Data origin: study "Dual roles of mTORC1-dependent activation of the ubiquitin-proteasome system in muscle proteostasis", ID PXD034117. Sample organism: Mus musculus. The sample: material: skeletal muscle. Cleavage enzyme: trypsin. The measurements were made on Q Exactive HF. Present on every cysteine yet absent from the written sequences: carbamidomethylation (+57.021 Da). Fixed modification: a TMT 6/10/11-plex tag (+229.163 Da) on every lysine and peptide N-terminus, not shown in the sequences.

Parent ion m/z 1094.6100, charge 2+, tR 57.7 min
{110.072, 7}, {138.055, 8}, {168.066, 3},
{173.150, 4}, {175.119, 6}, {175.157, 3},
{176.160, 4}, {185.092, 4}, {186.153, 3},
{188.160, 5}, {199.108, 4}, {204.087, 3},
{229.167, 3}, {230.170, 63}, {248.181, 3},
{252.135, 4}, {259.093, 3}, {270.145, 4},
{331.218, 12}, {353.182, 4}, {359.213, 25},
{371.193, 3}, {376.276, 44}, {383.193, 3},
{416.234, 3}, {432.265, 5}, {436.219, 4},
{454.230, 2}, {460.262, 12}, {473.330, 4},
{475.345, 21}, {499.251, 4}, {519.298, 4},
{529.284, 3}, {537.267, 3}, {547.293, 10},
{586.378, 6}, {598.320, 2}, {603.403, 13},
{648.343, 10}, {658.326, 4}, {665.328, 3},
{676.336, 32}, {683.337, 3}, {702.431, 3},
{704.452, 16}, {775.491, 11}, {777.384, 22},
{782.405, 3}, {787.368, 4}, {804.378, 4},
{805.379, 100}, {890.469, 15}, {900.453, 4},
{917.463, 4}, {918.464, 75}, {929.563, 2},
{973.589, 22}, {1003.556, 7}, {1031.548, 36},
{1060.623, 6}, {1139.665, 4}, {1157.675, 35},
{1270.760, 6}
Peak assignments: [(376.28, "y1"), (475.35, "y2"), (603.40, "y3"), (704.45, "y4"), (775.49, "y5"), (973.59, "y7"), (1060.62, "y8"), (1157.68, "y9"), (1270.76, "y10"), (359.21, "b1"), (460.26, "b2"), (547.29, "b3"), (676.34, "b4"), (805.38, "b5"), (918.46, "b6"), (1031.55, "b7"), (586.38, "y3-NH3"), (1139.67, "y9-H2O"), (529.28, "b3-H2O"), (658.33, "b4-H2O"), (787.37, "b5-H2O"), (900.45, "b6-H2O"), (331.22, "a1"), (432.27, "a2"), (519.30, "a3"), (648.34, "a4"), (777.38, "a5"), (890.47, "a6"), (1003.56, "a7"), (185.09, "int. PS"), (199.11, "int. PT"), (252.14, "int. PTA-H2O"), (259.09, "int. EE"), (270.15, "int. PTA"), (371.19, "int. PTAT"), (383.19, "int. PSPT"), (454.23, "int. PSPTA"), (499.25, "int. PTATQ"), (598.32, "int. PTATQV"), (230.17, "intact tag")]
Rank 1: ETSEELLPSPTATQVK (very high)
Precursor mass error: +0.7 ppm | Matched intensity: 88% | From protein: NADH dehydrogenase [ubiquinone] 1 alpha subcomplex assembly factor 2 (Ndufaf2, Q59J78) | Protein's organism: Mus musculus